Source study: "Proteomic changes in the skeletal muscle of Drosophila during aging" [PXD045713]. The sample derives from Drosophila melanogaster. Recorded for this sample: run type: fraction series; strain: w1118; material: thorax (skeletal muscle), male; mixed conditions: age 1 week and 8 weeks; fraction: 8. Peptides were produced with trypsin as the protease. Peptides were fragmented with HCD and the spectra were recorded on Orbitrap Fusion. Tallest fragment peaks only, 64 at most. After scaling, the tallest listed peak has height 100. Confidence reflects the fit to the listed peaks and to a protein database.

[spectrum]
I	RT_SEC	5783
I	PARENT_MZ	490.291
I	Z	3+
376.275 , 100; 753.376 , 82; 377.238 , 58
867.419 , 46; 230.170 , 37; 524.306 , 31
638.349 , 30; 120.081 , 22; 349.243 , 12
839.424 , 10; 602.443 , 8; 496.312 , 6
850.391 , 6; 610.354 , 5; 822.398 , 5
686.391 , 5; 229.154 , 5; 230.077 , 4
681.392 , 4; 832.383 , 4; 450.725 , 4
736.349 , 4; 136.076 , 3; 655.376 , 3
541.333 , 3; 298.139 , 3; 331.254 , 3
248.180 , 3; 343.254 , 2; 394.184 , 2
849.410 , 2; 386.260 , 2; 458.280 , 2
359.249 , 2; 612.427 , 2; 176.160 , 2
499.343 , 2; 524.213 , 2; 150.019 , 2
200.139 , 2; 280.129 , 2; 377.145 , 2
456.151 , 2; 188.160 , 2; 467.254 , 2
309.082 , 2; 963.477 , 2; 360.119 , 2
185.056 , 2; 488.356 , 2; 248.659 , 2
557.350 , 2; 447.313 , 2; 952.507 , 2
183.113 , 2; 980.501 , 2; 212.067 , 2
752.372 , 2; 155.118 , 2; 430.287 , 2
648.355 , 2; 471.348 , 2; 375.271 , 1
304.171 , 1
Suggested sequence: (+229.16)-FFNDNILK(+229.16) (0.99)
Calculated mass: 1467.8491 Da
Matched intensity: 83%
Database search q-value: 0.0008
Protein match: Myosin heavy chain 95F (jar, Q01989)
Taxon: Drosophila melanogaster
Residues whose order the peaks leave open: none
Labelled peaks: imm(F) = 120.081, int ND = 230.077, whole tag = 230.170, a1 = 349.243, y1-NH3 = 359.249, y1 = 376.275, int FND = 377.145, b1 = 377.238, y2-H2O = 471.348, a2 = 496.312, b2 = 524.306, y3 = 602.443, a3 = 610.354, b3 = 638.349, b4-NH3 = 736.349, b4 = 753.376, a5 = 839.424, b5-H2O = 849.410, b5-NH3 = 850.391, b5 = 867.419, a6 = 952.507, b6-NH3 = 963.477, b6 = 980.501